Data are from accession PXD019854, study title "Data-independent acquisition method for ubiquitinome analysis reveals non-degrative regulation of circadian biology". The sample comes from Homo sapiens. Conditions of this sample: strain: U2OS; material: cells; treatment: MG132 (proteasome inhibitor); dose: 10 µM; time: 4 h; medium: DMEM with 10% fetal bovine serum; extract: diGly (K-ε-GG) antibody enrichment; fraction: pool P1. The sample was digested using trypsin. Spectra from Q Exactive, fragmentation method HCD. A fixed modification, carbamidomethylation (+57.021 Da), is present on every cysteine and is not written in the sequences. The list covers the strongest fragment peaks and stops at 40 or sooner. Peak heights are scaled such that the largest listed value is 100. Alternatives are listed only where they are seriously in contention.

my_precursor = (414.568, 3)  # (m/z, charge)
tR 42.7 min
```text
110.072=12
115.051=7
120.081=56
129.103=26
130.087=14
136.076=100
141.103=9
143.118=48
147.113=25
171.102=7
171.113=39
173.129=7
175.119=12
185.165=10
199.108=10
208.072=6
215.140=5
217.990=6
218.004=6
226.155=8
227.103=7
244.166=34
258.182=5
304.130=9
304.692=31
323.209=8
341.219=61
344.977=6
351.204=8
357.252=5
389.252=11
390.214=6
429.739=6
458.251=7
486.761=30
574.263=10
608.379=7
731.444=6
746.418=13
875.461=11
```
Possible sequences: {"GLVPEDK(gg)TLR": "99%"}
Modifications: a diglycine remnant of ubiquitin on K7
Explained intensity: 24%
Bond coverage: 6 of 9
Organism: Homo sapiens
Measured neutral mass: 1240.682 Da
Order taken from the database: G1-L2, D6-K7, T8-L9
Explained peaks: a2 (143.118) | b2 (171.113) | y1 (175.119) | y3 (389.252) | y7²⁺ (486.761) | y5 (746.418) | y6 (875.461)